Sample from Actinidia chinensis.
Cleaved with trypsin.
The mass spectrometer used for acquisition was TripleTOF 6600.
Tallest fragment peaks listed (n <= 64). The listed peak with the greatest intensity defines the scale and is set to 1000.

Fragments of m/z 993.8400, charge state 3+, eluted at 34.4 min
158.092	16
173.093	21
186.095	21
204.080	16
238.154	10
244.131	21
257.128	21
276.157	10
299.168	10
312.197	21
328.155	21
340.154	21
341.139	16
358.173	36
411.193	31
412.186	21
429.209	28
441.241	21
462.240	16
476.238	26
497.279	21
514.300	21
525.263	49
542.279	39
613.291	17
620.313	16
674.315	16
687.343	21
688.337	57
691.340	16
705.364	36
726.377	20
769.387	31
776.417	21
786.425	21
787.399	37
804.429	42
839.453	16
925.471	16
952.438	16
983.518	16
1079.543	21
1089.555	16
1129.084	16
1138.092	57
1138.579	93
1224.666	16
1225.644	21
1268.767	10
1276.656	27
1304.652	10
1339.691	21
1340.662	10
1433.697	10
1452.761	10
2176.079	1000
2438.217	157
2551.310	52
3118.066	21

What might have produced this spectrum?
#1 TAANAIYVPPDQQGTIDLQSGILHAEEK, probability 99%

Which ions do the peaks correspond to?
[(276.157, "y2"), (476.238, "y4"), (613.291, "y5"), (726.377, "y6"), (839.453, "y7"), (983.518, "y9"), (1224.666, "y11"), (1339.691, "y12"), (1452.761, "y13"), (2176.079, "y20"), (1138.092, "y21^2"), (2438.217, "y22"), (2551.310, "y23"), (173.093, "b2"), (244.131, "b3"), (358.173, "b4"), (429.209, "b5"), (705.364, "b7"), (804.429, "b8"), (925.471, "y17-NH3^2"), (1079.543, "y20-H2O^2"), (1129.084, "y21-H2O^2"), (411.193, "b5-H2O"), (412.186, "b5-NH3"), (525.263, "b6-NH3"), (687.343, "b7-H2O"), (688.337, "b7-NH3"), (786.425, "b8-H2O"), (787.399, "b8-NH3"), (257.128, "QQ internal")]

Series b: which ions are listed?
b2, b3, b4, b5, b7 and b8.